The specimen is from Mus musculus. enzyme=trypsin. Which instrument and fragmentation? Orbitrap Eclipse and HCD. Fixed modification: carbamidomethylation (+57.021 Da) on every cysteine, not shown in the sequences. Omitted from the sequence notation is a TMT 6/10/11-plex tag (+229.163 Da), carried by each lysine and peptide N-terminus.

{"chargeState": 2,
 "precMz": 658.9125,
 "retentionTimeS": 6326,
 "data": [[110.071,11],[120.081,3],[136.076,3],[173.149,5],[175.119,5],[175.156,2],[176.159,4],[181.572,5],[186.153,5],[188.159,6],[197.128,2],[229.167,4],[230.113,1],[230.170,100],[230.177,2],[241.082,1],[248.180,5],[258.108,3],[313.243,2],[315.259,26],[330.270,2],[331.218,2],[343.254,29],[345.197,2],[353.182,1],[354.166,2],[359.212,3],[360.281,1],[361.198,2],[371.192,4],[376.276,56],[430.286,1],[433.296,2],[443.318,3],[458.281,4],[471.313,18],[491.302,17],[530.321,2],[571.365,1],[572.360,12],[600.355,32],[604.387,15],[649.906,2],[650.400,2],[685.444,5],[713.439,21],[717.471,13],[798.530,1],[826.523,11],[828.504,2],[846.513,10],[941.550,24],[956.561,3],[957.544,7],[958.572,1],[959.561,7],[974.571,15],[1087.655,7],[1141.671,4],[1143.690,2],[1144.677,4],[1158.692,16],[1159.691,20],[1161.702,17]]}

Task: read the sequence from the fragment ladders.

The precursor sits at m/z 658.9125 with charge 2+, so the neutral mass is 1315.810 Da.

Series: y; read from: C-terminus; start: water plus a proton (19.018):
y1 376.276: +357.258 = K(+229.16)
y2 491.302: +115.026 = D
y3 604.387: +113.085 = L/I
y4 717.471: +113.084 = L/I
y5 846.513: +129.042 = E
y6 974.571: +128.058 = Q
From the final y ion to the full peptide (MH+): 342.25 = L/I with the terminal +229.16

b series from the N-terminal end, starting value H+ (1.007):
b1 343.254: +342.247 = L/I with the terminal +229.16
b2 471.313: +128.059 = Q
b3 600.355: +129.042 = E
b4 713.439: +113.084 = L/I
b5 826.523: +113.084 = L/I
b6 941.550: +115.027 = D
Going from the last b ion to the whole peptide (MH+ minus water): 357.26 = K(+229.16)

Record: peptide IQELLDK, matched; mass 1315.812 Da, calculated. The steps do not tell L from I, so the letters chosen there are not shown by the ladders.

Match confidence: strong
Also possible: LQELLDK (very weak)
Peak identities for the first candidate: 230.170 (intact tag), 376.276 (y1), 600.355 (b3), 343.254 (b1), 315.259 (a1), 941.550 (b6), 713.439 (b4), 471.313 (b2), 491.302 (y2), 974.571 (y6), 604.387 (y3), 717.471 (y4), 572.360 (a3), 826.523 (b5), 846.513 (y5), 957.544 (y6-NH3), 685.444 (a4), 371.192 (int(QEL)), 258.108 (int(QE)), 956.561 (y6-H2O), 443.318 (a2), 650.400 (p-NH3²⁺), 828.504 (y5-H2O), 649.906 (p-H2O²⁺), 230.113 (int(QE-CO)), 798.530 (a5), 353.182 (int(QEL-H2O))